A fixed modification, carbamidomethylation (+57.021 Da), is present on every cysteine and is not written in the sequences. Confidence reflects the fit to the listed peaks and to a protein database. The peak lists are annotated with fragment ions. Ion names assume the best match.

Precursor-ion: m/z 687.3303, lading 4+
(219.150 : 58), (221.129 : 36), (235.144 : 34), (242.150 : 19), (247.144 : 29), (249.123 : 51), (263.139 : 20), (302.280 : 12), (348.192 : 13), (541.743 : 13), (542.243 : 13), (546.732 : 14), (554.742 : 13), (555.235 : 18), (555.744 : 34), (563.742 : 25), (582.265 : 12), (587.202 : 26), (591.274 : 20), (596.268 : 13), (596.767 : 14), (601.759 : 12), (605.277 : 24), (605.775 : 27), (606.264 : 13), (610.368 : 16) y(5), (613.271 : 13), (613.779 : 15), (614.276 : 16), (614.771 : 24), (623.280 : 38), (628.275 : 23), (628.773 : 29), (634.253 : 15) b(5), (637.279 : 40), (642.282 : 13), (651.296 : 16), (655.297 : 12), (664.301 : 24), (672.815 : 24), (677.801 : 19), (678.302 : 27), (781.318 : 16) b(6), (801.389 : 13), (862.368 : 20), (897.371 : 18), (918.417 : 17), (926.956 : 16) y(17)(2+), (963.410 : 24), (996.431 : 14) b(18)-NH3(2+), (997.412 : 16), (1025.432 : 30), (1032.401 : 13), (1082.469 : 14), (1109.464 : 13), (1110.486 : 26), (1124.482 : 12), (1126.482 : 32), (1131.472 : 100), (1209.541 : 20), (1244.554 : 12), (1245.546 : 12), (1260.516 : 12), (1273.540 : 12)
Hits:
  M[+15.9949]KDQDFLGAAEKEAEEEAQVNLHK [uncertain, 60%]
Precursor neutral mass: 2745.292 Da

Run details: Material from Ectocarpus siliculosus was analysed. Sample conditions: strain: Ec32; material: histones from isolated nuclei; extract: acid-extracted histones, SDS-PAGE gel band, protease digest. Peptides were generated by digestion with trypsin. MS instrument: Q Exactive HF-X | fragmentation: HCD.